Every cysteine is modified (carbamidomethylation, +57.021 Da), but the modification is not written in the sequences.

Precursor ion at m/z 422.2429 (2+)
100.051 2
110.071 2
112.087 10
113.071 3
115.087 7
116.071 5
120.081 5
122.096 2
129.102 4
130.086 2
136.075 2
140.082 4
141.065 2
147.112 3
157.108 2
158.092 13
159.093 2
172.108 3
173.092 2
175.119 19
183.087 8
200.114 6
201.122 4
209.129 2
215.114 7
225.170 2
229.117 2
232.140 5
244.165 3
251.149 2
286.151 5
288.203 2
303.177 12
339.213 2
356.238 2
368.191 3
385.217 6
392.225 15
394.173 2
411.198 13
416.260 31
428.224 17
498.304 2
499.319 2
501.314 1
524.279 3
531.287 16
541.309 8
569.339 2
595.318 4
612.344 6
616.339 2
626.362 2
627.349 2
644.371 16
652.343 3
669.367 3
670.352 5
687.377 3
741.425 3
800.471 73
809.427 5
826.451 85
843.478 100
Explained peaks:
ion	m/z
p	843.478
y4	416.260
y1	175.119
b3	428.224
y6	644.371
y5	531.287
b3-NH3	411.198
y1-NH3	158.092
y3	303.177
immonium R-NH3	112.087
b4	541.309
y2-NH3	215.114
b1	200.114
b5	612.344
y3-NH3	286.151
y2	232.140
b5-NH3	595.318
b6	669.367
b6-NH3	652.343
b4-NH3	524.279
y6-H2O	626.362
y1-H2O	157.108
y6-NH3	627.349
Best match: (+43.01)-RLDLAGR (prob. 0.70) / (+43.01)-RLDIAGR (prob. 0.20)
I/L variants: identical fragment masses.
Neutral mass: 842.471 Da

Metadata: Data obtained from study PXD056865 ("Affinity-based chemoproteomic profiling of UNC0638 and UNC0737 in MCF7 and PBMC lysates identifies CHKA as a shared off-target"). The analysed material came from Homo sapiens. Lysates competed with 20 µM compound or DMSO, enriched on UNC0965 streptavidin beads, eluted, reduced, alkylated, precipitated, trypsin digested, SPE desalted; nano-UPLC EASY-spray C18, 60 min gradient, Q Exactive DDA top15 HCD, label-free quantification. Recorded for this sample: strain: peripheral blood mononuclear cells; material: whole cell lysate; extract: affinity pull-down on immobilised UNC0965 (biotinylated UNC0638). Digestion was done with trypsin. Mass spectrometer used: Q Exactive. The software merged each recognised isotope cluster into one peak at charge 1.